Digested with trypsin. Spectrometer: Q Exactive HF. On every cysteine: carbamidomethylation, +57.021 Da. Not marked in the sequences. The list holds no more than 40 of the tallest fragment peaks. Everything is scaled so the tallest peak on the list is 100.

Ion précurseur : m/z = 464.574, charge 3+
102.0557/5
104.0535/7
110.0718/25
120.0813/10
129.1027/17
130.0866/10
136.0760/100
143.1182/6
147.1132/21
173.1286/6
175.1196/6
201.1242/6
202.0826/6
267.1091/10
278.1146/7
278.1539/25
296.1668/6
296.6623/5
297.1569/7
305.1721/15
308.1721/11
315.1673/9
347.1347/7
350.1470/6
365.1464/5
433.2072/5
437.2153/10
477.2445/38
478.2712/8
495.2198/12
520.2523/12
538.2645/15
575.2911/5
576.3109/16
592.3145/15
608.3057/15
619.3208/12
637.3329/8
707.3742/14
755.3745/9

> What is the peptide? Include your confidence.
GIHETVYNSIMK
Posterior probability: 99%

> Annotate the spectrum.
136.0760 imm Y; 278.1539 y2; 110.0718 imm H; 147.1132 y1; 129.1027 y1-H2O; 592.3145 y5; 538.2645 b5; 619.3208 b6-H2O; 520.2523 b5-H2O; 308.1721 b3; 130.0866 y1-NH3; 267.1091 HE internal; 437.2153 b4; 315.1673 NSI internal; 755.3745 y6; 478.2712 y4; 637.3329 b6; 297.1569 NSI-H2O internal; 278.1146 YN internal; 347.1347 YNS-H2O internal; 104.0535 imm M; 202.0826 NS internal; 173.1286 TV-CO internal; 201.1242 TV internal; 143.1182 a2; 365.1464 YNS internal; 296.6623 y5^2; 102.0557 imm E; 575.2911 y5-NH3

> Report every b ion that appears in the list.
b3, b4, b5 and b6.

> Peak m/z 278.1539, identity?
The ion y2 accounts for m/z 278.1539: the last 2 residues (MK), charge 1+.

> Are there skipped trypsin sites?
Missed sites: 0.